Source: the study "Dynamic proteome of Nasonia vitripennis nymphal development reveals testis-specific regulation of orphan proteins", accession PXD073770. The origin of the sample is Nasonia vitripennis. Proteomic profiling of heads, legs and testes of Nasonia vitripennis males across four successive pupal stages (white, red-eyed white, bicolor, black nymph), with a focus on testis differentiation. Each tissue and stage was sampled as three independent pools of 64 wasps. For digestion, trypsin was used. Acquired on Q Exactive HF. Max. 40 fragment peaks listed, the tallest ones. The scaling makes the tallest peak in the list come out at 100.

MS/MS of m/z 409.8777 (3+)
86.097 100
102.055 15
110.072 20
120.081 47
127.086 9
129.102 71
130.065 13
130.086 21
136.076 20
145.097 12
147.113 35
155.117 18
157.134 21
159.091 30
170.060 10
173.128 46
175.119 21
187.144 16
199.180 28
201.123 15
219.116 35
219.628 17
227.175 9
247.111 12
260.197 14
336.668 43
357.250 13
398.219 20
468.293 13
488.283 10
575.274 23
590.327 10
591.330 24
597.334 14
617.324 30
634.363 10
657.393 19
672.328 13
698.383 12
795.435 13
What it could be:
1) M[+15.9949]VWPTEAHLK | 0.99
Mods: oxidation on M1
Formula: C56H86N14O15S
Calculated monoisotopic mass: 1226.6118 Da
Precursor mass error: -0.4 ppm
Bond coverage: 7 of 9
Taxon: Nasonia vitripennis
Order not shown by the fragments: M1-V2, A7-H8
Interpreted peaks: 86.097: L/I immonium, 129.102: y1-H2O, 219.116: a2, 147.113: y1, 159.091: W immonium, 130.086: y1-NH3, 398.219: y7²⁺, 110.072: H immonium, 102.055: E immonium, 597.334: y5, 260.197: y2, 795.435: y7, 468.293: y4, 698.383: y6, 247.111: b2